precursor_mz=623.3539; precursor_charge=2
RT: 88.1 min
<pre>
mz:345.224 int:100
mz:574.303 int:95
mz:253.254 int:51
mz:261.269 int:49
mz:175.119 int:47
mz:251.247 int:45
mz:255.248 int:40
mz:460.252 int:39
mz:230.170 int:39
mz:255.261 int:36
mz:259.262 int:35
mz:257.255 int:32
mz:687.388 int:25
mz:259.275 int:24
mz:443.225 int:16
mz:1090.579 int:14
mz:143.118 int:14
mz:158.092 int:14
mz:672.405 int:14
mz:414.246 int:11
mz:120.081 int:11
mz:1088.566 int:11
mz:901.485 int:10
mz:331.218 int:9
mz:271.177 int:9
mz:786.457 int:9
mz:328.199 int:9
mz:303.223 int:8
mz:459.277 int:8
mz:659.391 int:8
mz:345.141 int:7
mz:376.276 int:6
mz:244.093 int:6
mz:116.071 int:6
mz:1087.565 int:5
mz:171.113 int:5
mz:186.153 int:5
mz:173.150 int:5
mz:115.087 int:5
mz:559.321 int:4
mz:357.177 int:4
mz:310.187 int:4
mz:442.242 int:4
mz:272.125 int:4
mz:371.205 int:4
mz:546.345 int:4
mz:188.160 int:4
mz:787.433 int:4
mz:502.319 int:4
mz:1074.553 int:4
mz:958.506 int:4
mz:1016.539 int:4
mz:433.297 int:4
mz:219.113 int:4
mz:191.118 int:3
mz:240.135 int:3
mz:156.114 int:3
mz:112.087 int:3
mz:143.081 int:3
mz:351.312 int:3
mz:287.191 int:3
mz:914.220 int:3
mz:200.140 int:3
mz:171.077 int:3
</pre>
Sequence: (tmt)-TQDIVN(deam)GLR
Probability: 0.99
Formula: C50[13C]4H93N14[15N]O18 | Share of listed intensity explained: 53% | Bonds covered: 8 of 8 | Species: Mytilus galloprovincialis | Neutral mass: 1244.693 Da | Order not fixed by the main ion series: none
Annotation:
| m/z | ion |
|---|---|
| 175.12 | y1 |
| 345.22 | y3 |
| 460.25 | y4 |
| 559.32 | y5 |
| 672.41 | y6 |
| 787.43 | y7 |
| 331.22 | b1 |
| 459.28 | b2 |
| 574.30 | b3 |
| 687.39 | b4 |
| 786.46 | b5 |
| 901.49 | b6 |
| 958.51 | b7 |
| 158.09 | y1-NH3 |
| 271.18 | y2-NH3 |
| 328.20 | y3-NH3 |
| 442.24 | y4-H2O |
| 443.23 | y4-NH3 |
| 303.22 | a1 |
| 659.39 | a4 |
| 143.12 | internal GL-CO |
| 171.11 | internal GL |
| 244.09 | internal QD |
| 272.13 | internal VN(deam)G |
| 357.18 | internal QDI |
| 112.09 | imm. R-NH3 |
| 230.17 | cleaved tag |

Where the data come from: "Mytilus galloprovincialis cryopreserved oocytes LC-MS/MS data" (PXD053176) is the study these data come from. Source organism: Mytilus galloprovincialis. Sample details: material: oocytes; multiplexed conditions: seawater control, DMSO 1.5 M, ethylene glycol 1.5 M, each cryoprotectant with flash freezing or monitored slow freezing; fraction: 2. The enzyme used for digestion was trypsin. Instrument of acquisition: LTQ Orbitrap Elite.